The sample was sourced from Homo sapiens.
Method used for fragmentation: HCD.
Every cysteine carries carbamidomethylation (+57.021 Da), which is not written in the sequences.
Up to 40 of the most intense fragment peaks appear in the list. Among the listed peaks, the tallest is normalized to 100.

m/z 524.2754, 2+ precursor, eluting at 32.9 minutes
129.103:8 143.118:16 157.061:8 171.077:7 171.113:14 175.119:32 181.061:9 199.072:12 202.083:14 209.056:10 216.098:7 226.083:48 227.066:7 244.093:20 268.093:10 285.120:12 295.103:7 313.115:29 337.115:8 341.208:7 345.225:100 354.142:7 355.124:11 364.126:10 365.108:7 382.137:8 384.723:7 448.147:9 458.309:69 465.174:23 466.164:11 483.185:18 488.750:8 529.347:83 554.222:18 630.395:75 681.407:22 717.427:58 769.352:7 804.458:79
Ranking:
1) ENSSTAIGIR (99%)
Theoretical neutral mass: 1046.5356 Da
Precursor error: +0.6 ppm
Explained intensity: 71%
Bonds covered: 7 of 9
From protein: Proteasome subunit alpha type-3 (PSMA3, P25788)
Position in protein: 32-41
Neutral mass: 1046.536 Da
Residues the ladder does not order: E1-N2, G8-I9
Matched peaks: 143.118 is int IG-CO, 171.113 is int IG, 175.119 is y1, 202.083 is int NS, 216.098 is a2, 226.083 is b2-H2O, 227.066 is b2-NH3, 244.093 is b2, 313.115 is b3-H2O, 345.225 is y3, 458.309 is y4, 529.347 is y5, 630.395 is y6, 717.427 is y7, 804.458 is y8